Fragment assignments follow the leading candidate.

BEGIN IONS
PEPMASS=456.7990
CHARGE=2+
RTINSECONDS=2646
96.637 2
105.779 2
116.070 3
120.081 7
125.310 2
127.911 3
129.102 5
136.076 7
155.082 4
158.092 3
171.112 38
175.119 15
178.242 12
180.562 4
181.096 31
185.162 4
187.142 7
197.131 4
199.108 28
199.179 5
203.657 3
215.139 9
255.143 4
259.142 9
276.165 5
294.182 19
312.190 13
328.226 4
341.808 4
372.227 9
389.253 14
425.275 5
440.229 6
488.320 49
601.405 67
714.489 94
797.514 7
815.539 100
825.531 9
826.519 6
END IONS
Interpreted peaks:
ion	m/z
y1 +R	175.119
y2 +T	276.165
y3 +L	389.253
y4 +V	488.320
y5 +L	601.405
y6 +L	714.489
y7 +T	815.539
b2 +PT	199.108
b3 +L	312.190
b4 +L	425.275
y1-NH3	158.092
y2-NH3	259.142
y3-NH3	372.227
y7-H2O	797.514
b2-H2O	181.096
b3-H2O	294.182
a2	171.112
internal-TL-CO	187.142
internal-TL-H2O	197.131
internal-TL	215.139
internal-TLL	328.226
What it could be:
1. PTLLVLTR - 99%
Molecular formula: C42H77N11O11; Intensity explained: 85%; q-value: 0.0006; Peptide ends: one end was not made by the enzyme; Residues the ladder does not order: none

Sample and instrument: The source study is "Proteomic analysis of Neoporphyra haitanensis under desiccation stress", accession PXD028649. This sample is of Pyropia haitanensis origin. Experimental condition: material: thalli; treatment: desiccation to 5% relative water content. Protein digestion was performed with trypsin. Tandem mass spectra were obtained on Orbitrap Fusion Lumos by means of HCD fragmentation.